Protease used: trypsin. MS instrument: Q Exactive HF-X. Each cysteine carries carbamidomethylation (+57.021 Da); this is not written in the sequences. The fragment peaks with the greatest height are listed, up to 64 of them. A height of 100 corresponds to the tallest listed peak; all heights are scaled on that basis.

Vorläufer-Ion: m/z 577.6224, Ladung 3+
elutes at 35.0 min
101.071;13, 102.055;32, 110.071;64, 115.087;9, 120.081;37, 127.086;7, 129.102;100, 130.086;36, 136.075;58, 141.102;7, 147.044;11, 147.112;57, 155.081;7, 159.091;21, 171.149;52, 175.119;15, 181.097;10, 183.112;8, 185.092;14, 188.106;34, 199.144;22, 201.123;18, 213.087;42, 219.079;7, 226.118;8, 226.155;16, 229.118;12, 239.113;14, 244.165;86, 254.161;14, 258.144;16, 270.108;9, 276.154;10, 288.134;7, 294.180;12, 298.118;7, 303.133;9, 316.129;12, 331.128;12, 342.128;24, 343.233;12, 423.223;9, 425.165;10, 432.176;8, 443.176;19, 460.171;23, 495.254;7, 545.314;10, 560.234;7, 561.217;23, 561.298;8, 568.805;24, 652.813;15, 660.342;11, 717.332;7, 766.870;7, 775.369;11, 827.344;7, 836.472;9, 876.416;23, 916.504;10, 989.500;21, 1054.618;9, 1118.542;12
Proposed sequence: VVVEWELTDDKNQR [very likely]
PTMs: none
Elemental formula: C75H119N21O26
Calculated mass: 1729.8635 Da
Precursor mass error: -10.5 ppm
Residues the ladder does not order: K11-Q13
Ions assigned:
y1: 175.119
y4: 545.314
y5: 660.342
y6: 775.369
y7: 876.416
y8: 989.500
y8^2+: 495.254
y9: 1118.542
y10^2+: 652.813
y11^2+: 717.332
y12^2+: 766.870
b2: 199.144
a2: 171.149
imm(Q): 101.071
imm(E): 102.055
imm(W): 159.091